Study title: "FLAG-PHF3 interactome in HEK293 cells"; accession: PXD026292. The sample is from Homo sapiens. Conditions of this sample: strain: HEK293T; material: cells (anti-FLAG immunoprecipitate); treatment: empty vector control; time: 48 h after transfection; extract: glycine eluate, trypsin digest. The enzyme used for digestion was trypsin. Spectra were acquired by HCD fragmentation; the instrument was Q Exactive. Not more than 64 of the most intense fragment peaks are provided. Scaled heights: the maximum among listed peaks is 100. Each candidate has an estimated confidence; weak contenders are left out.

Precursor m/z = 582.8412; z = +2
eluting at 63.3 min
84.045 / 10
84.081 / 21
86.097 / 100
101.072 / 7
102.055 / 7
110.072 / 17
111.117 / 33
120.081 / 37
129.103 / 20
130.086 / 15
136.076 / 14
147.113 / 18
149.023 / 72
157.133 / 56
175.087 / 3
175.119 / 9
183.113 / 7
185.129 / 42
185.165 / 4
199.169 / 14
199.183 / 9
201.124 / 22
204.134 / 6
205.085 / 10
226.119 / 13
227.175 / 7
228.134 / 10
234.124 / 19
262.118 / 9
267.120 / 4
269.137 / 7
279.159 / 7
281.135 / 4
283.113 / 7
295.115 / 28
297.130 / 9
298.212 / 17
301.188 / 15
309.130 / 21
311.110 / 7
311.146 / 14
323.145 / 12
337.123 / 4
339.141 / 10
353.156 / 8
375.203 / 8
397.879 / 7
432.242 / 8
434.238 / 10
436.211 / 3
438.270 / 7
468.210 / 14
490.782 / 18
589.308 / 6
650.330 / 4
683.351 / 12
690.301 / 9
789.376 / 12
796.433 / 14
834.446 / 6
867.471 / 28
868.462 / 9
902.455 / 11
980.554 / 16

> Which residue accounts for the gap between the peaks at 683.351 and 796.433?
Gap of 113.082 observed, consistent with residue mass 113.084 for leucine or isoleucine (L/I).

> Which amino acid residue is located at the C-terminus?
Lysine, symbol K.

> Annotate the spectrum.
84.08 (immonium K-NH3), 86.10 (immonium L/I), 110.07 (immonium H), 129.10 (y1-H2O), 130.09 (y1-NH3), 147.11 (y1), 157.13 (a2), 185.13 (b2), 298.21 (b3), 309.13 (internal NHG), 432.24 (y4), 434.24 (y8++), 490.78 (y9++), 683.35 (y6), 796.43 (y7), 867.47 (y8), 980.55 (y9)

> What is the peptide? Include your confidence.
ALLALNHGLDK
Estimated probability: 99%
Further peaks fit a co-eluting peptide: NFLVEEEQR (2+), giving 175.12 (y1), 262.12 (b2), 375.20 (b3), 690.30 (y5), 789.38 (y6), 902.46 (y7)